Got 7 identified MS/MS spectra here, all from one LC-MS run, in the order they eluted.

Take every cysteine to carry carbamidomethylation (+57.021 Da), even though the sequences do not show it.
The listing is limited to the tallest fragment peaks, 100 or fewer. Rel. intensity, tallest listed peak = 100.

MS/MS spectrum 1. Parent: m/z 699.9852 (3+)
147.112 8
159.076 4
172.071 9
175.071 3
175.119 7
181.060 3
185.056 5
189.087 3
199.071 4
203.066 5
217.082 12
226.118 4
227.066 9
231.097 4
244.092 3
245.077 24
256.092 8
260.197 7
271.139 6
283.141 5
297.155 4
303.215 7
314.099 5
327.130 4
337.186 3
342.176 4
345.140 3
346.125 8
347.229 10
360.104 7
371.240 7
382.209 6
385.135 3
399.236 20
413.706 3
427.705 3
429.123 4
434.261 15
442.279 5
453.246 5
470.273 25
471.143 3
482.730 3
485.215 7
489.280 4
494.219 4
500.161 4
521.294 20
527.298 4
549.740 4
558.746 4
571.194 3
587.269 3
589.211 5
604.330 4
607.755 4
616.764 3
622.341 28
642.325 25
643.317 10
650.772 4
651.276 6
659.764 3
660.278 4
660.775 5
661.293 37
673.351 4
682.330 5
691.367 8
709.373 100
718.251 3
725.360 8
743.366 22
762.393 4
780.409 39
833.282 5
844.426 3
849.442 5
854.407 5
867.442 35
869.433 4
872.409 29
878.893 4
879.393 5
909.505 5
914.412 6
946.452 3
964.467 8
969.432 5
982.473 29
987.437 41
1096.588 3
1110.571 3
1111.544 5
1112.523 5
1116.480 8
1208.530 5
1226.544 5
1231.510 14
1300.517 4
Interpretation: KGNVAGDTEDEDSASTSSSLK
Posterior probability: 99%
Other contenders: none
PTMs: none
Calculated monoisotopic mass: 2096.9346 Da
Protein match: Bromodomain adjacent to zinc finger domain protein 2B (Baz2b, A2AUY4)
Annotated peaks: 147.112 [y(1)]; 159.076 [SA internal]; 172.071 [GN internal]; 175.071 [SS internal]; 185.056 [DS-H2O internal]; 189.087 [ST internal]; 199.071 [DT-H2O internal]; 203.066 [DS internal]; 217.082 [DT internal]; 227.066 [ED-H2O internal]; 231.097 [TE internal]; 244.092 [AGD internal]; 245.077 [ED internal]; 260.197 [y(2)]; 271.139 [GNV internal]; 283.141 [b(3)-NH3]; 342.176 [GNVA internal]; 345.140 [AGDT internal]; 346.125 [DTE internal]; 347.229 [y(3)]; 360.104 [DED internal]; 371.240 [a(4)]; 382.209 [b(4)-NH3]; 399.236 [b(4)]; 427.705 [b(9)-H2O++]; 434.261 [y(4)]; 442.279 [a(5)]; 453.246 [b(5)-NH3]; 470.273 [b(5)]; 482.730 [y(10)-H2O++]; 485.215 [b(10)-H2O++]; 494.219 [b(10)++]; 521.294 [y(5)]; 527.298 [b(6)]; 549.740 [b(11)-H2O++]; 558.746 [b(11)++]; 604.330 [y(6)-H2O]; 622.341 [y(6)]; 642.325 [b(7)]; 650.772 [b(13)-H2O++]; 691.367 [y(7)-H2O]; 709.373 [y(7)]; 725.360 [b(8)-H2O]; 743.366 [b(8)]; 762.393 [y(8)-H2O]; 780.409 [y(8)]; 849.442 [y(9)-H2O]; 854.407 [b(9)-H2O]; 867.442 [y(9)]; 872.409 [b(9)]; 964.467 [y(10)-H2O]; 969.432 [b(10)-H2O]; 982.473 [y(10)]; 987.437 [b(10)]; 1116.480 [b(11)]; 1208.530 [y(12)-H2O]; 1226.544 [y(12)]; 1231.510 [b(12)]; 1300.517 [b(13)-H2O]

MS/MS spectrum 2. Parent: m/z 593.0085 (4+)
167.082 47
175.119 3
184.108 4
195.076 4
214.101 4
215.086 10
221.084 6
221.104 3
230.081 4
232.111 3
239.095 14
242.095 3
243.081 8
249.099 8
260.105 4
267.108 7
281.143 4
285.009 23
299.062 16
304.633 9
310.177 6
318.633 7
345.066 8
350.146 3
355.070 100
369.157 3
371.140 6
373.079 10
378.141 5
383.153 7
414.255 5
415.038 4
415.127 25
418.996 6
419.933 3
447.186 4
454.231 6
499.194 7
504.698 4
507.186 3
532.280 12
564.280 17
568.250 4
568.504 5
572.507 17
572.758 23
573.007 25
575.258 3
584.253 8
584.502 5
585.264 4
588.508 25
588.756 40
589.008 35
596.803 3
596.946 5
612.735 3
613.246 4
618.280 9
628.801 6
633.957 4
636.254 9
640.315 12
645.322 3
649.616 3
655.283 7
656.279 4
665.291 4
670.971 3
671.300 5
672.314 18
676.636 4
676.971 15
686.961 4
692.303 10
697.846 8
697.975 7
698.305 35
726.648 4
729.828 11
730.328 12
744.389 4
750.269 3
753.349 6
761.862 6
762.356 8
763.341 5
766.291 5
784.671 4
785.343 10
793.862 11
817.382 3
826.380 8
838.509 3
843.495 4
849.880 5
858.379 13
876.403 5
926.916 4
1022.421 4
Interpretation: QMQEHEQDSELREQM(ox)SGYK
Posterior probability: 99%
Other contenders: none
PTMs: oxidation on M15
Calculated monoisotopic mass: 2368.0060 Da
Protein match: Serine/threonine-protein kinase TAO1 (Taok1, Q5F2E8)
Annotated peaks: 232.111 [a(2)]; 242.095 [b(2)-H2O]; 243.081 [b(2)-NH3]; 260.105 [b(2)]; 310.177 [y(2)]; 318.633 [b(5)-H2O++]; 371.140 [b(3)-NH3]; 383.153 [b(6)-H2O++]; 447.186 [b(7)-H2O++]; 454.231 [y(4)]; 499.194 [b(4)-H2O]; 504.698 [b(8)-H2O++]; 532.280 [y(9)-CH4SO++]; 564.280 [y(9)++]; 588.508 [p-H2O++++]; 588.756 [p-NH3++++]; 589.008 [p-NH3++++ isotope]; 596.803 [y(10)-CH4SO++]; 612.735 [b(10)-H2O++]; 618.280 [y(15)+++]; 628.801 [y(10)++]; 636.254 [b(5)-H2O]; 640.315 [y(11)-CH4SO++]; 672.314 [y(11)++]; 729.828 [y(12)++]; 730.328 [y(12)++ isotope]; 761.862 [y(13)-CH4SO++]; 766.291 [b(6)-NH3]; 785.343 [y(13)-NH3++]; 793.862 [y(13)++]; 849.880 [y(14)-NH3++]; 858.379 [y(7)]; 926.916 [y(15)++]

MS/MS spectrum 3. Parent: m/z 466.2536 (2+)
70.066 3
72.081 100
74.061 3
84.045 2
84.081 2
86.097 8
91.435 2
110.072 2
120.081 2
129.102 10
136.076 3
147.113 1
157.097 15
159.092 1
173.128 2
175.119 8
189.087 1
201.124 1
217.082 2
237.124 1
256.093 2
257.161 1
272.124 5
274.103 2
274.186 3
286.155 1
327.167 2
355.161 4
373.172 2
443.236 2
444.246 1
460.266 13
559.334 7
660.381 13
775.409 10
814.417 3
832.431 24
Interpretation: VGDTVWVR
Posterior probability: 99%
Other contenders: none
PTMs: none
Calculated monoisotopic mass: 930.4923 Da
Annotated peaks: 72.081 [Imm-V]; 74.061 [Imm-T]; 129.102 [a(2)]; 157.097 [b(2)]; 159.092 [Imm-W]; 173.128 [TV-CO internal]; 175.119 [y(1)]; 189.087 [DT-CO internal]; 201.124 [TV internal]; 217.082 [DT internal]; 256.093 [GDT-H2O internal]; 257.161 [y(2)-NH3]; 272.124 [b(3)]; 274.103 [GDT internal]; 274.186 [y(2)]; 286.155 [VW internal]; 355.161 [b(4)-H2O]; 373.172 [b(4)]; 443.236 [y(3)-NH3]; 460.266 [y(3)]; 559.334 [y(4)]; 660.381 [y(5)]; 775.409 [y(6)]; 814.417 [y(7)-H2O]; 832.431 [y(7)]

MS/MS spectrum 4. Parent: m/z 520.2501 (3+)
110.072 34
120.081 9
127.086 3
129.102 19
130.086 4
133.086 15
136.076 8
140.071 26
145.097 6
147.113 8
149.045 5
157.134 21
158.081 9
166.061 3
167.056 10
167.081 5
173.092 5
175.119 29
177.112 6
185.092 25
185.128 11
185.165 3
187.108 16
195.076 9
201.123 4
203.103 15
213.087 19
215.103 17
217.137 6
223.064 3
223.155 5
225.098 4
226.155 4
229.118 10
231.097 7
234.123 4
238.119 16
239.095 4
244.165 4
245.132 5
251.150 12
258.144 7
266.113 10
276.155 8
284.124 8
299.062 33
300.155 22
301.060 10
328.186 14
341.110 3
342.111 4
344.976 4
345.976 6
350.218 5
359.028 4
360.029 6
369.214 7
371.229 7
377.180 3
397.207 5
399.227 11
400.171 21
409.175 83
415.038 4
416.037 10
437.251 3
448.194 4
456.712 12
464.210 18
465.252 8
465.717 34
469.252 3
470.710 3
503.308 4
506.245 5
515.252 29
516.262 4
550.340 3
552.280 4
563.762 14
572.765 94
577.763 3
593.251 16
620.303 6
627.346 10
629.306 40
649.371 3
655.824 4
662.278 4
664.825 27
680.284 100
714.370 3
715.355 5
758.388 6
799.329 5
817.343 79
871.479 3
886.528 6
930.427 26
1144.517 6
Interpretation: ETALDVLHSESSDR
Posterior probability: 99%
Other contenders: none
PTMs: none
Calculated monoisotopic mass: 1557.7271 Da
Protein match: Merlin (Nf2, P46662)
Annotated peaks: 110.072 [Imm-H]; 145.097 [TA-CO internal]; 157.134 [AL-CO internal]; 173.092 [TA internal]; 175.119 [y(1)]; 185.128 [AL internal]; 187.108 [DV-CO internal]; 201.123 [LD-CO internal]; 203.103 [a(2)]; 213.087 [b(2)-H2O]; 215.103 [DV internal]; 223.155 [LH-CO internal]; 225.098 [HS internal]; 229.118 [LD internal]; 231.097 [b(2)]; 251.150 [LH internal]; 284.124 [b(3)-H2O]; 300.155 [ALD internal]; 328.186 [LDV internal]; 350.218 [VLH internal]; 377.180 [y(3)]; 397.207 [b(4)-H2O]; 400.171 [y(7)-H2O++]; 409.175 [y(7)++]; 437.251 [VLHS internal]; 456.712 [y(8)-H2O++]; 464.210 [y(4)]; 465.717 [y(8)++]; 506.245 [y(9)-H2O++]; 515.252 [y(9)++]; 563.762 [y(10)-H2O++]; 572.765 [y(10)++]; 593.251 [y(5)]; 620.303 [y(11)-H2O++]; 655.824 [y(12)-H2O++]; 662.278 [y(6)-H2O]; 664.825 [y(12)++]; 680.284 [y(6)]; 715.355 [y(13)++]; 799.329 [y(7)-H2O]; 817.343 [y(7)]; 930.427 [y(8)]; 1144.517 [y(10)]

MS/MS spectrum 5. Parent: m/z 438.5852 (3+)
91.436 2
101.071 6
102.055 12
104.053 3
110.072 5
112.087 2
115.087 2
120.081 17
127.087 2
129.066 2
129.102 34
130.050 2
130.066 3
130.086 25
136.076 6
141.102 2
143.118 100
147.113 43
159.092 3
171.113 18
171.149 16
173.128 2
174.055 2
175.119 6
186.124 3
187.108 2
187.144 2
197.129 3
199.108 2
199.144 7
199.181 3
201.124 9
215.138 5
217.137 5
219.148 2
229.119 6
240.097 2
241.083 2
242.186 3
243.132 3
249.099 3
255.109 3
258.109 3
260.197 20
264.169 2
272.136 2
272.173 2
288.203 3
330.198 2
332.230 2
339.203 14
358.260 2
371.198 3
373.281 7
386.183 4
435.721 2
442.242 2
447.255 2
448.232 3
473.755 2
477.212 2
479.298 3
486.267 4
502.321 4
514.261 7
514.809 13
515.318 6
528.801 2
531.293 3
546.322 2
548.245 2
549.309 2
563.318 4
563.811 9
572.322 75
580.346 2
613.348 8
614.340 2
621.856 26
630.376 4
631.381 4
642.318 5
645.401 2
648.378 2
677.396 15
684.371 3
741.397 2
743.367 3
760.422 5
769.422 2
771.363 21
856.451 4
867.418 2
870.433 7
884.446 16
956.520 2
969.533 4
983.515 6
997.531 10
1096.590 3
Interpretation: AVDRLEQELLK
Posterior probability: 99%
Other contenders: none
PTMs: none
Calculated monoisotopic mass: 1312.7351 Da
Protein match: Coiled-coil domain-containing protein 137 (Ccdc137, Q8R0K4)
Annotated peaks: 101.071 [Imm-Q]; 102.055 [Imm-E]; 112.087 [Imm-R-NH3]; 129.102 [y(1)-H2O]; 130.086 [y(1)-NH3]; 143.118 [a(2)]; 147.113 [y(1)]; 171.113 [b(2)]; 187.144 [y(3)++]; 215.138 [LE-CO internal]; 240.097 [EQ-H2O internal]; 242.186 [y(2)-H2O]; 243.132 [LE internal]; 258.109 [EQ internal]; 260.197 [y(2)]; 272.136 [DR internal]; 373.281 [y(3)]; 442.242 [b(4)]; 502.321 [y(4)]; 514.261 [DRLE internal]; 514.809 [y(8)++]; 563.318 [y(9)-H2O++]; 563.811 [y(9)-NH3++]; 572.322 [y(9)++]; 621.856 [y(10)++]; 630.376 [y(5)]; 684.371 [b(6)]

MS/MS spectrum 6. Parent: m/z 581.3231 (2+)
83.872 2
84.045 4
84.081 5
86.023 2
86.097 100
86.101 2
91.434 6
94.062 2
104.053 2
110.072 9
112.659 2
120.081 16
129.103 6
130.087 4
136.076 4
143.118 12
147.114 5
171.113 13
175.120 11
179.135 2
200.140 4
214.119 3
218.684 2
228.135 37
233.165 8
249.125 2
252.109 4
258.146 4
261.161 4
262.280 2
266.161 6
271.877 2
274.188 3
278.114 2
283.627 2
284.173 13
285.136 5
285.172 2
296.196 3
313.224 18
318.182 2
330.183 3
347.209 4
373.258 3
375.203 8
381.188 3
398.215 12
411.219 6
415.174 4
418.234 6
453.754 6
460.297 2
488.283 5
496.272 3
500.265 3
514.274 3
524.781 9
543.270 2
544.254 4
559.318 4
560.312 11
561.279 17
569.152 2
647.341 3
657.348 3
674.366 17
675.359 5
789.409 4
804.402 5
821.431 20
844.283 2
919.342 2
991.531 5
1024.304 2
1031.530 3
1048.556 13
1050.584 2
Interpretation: IGGLFIYNHK
Posterior probability: 99%
Other contenders: none
PTMs: none
Calculated monoisotopic mass: 1160.6342 Da
Protein match: AP-2 complex subunit mu (Ap2m1, P84091)
Annotated peaks: 84.081 [Imm-K-NH3]; 86.097 [Imm-L/I]; 110.072 [Imm-H]; 120.081 [Imm-F]; 129.103 [y(1)-H2O]; 130.087 [y(1)-NH3]; 136.076 [Imm-Y]; 143.118 [a(2)]; 147.114 [y(1)]; 171.113 [b(2)]; 200.140 [a(3)]; 228.135 [b(3)]; 233.165 [LF-CO internal]; 252.109 [NH internal]; 261.161 [LF internal]; 266.161 [y(2)-H2O]; 278.114 [YN internal]; 284.173 [y(2)]; 318.182 [GLF internal]; 375.203 [GGLF internal]; 381.188 [y(3)-NH3]; 398.215 [y(3)]; 411.219 [y(6)++]; 415.174 [YNH internal]; 488.283 [b(5)]; 496.272 [y(8)++]; 524.781 [y(9)++]; 543.270 [y(4)-H2O]; 544.254 [y(4)-NH3]; 561.279 [y(4)]; 674.366 [y(5)]; 804.402 [y(6)-NH3]; 821.431 [y(6)]; 991.531 [y(8)]; 1031.530 [y(9)-NH3]; 1048.556 [y(9)]

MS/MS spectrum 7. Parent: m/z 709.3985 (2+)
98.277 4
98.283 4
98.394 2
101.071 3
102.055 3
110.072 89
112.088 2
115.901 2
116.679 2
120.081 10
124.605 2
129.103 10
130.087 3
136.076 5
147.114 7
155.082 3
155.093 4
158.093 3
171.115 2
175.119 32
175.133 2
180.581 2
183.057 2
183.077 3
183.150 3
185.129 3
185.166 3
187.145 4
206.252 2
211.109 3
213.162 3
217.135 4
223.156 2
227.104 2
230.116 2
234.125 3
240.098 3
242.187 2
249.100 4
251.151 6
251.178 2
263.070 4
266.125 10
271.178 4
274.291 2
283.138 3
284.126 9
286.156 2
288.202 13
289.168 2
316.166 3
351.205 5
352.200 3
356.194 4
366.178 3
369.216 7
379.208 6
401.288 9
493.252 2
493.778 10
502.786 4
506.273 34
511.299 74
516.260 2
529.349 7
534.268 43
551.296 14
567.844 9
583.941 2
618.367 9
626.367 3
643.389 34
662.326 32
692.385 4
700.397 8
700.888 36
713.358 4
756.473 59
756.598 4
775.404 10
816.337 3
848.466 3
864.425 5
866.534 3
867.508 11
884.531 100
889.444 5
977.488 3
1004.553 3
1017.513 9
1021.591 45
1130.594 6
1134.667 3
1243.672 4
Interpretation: (pyro)-QATLHQLNQILR
Posterior probability: 99%
Other contenders: none
PTMs: cyclisation to pyroglutamate on the N-terminus
Calculated monoisotopic mass: 1416.7837 Da
Protein match: Mediator of RNA polymerase II transcription subunit 14 (Med14, A2ABV5)
Annotated peaks: 101.071 [Imm-Q]; 110.072 [Imm-H]; 112.088 [Imm-R-NH3]; 155.082 [a(2)]; 158.093 [y(1)-NH3]; 175.119 [y(1)]; 183.077 [b(2)]; 223.156 [LH-CO internal]; 251.151 [LH internal]; 266.125 [HQ internal]; 271.178 [y(2)-NH3]; 284.126 [b(3)]; 288.202 [y(2)]; 352.200 [TLH internal]; 356.194 [QLN internal]; 379.208 [b(7)-H2O++]; 401.288 [y(3)]; 493.252 [HQLN internal]; 502.786 [y(8)-NH3++]; 506.273 [a(5)]; 511.299 [y(8)++]; 516.260 [b(5)-H2O]; 529.349 [y(4)]; 534.268 [b(5)]; 567.844 [y(9)++]; 618.367 [y(10)++]; 626.367 [y(5)-NH3]; 643.389 [y(5)]; 662.326 [b(6)]; 700.397 [p-H2O++]; 700.888 [p-NH3++]; 756.473 [y(6)]; 775.404 [b(7)]; 867.508 [y(7)-NH3]; 884.531 [y(7)]; 889.444 [b(8)]; 1004.553 [y(8)-NH3]; 1017.513 [b(9)]; 1021.591 [y(8)]; 1130.594 [b(10)]; 1134.667 [y(9)]; 1243.672 [b(11)]

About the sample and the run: The sample was obtained from Mus musculus. Experimental condition: strain: B16F10; material: cells; genotype: stable expression of TurboID-MFN2; extract: streptavidin pull-down of biotinylated proteins. Digestion protease: trypsin. Instrument = Q Exactive; fragmentation = HCD.